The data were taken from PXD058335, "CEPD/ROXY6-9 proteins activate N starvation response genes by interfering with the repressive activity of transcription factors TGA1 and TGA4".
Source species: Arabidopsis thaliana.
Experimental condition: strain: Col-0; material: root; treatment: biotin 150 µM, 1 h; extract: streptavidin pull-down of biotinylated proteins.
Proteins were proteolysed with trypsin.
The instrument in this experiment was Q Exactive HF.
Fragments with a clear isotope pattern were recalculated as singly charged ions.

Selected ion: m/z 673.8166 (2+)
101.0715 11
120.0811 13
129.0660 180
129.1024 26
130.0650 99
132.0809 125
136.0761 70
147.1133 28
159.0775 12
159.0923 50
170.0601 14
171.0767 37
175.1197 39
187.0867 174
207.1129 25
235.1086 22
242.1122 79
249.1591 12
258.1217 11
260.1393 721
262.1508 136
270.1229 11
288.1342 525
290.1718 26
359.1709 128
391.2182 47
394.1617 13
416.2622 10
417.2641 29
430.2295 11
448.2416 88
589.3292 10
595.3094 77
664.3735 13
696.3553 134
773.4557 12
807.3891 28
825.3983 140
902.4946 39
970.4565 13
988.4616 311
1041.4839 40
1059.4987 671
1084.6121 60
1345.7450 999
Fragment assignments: y(1) = 147.1133; y(2) = 290.1718; y(3) = 391.2182; y(4) = 448.2416; y(5) = 595.3094; y(6) = 696.3553; y(7) = 825.3983; y(8) = 988.4616; y(9) = 1059.4987; b(2) = 288.1342; b(3) = 359.1709; y(1)-H2O = 129.1024; y(4)-H2O = 430.2295; y(7)-H2O = 807.3891; y(8)-H2O = 970.4565; y(9)-H2O = 1041.4839; b(2)-H2O = 270.1229; a(2) = 260.1393; internal-GT = 159.0775; internal-AY-CO = 207.1129; internal-AY = 235.1086; internal-WA = 258.1217; internal-YET = 394.1617; imm F = 120.0811; imm Y = 136.0761; imm W = 159.0923
Top hit: TWAYETFGTE[+14.0157]K (90%)
PTMs: methylation on E10 | Molecular formula: C63H87N13O20 | Theoretical neutral mass: 1345.6190 Da | Precursor mass error: -0.3 ppm | Matched intensity: 61%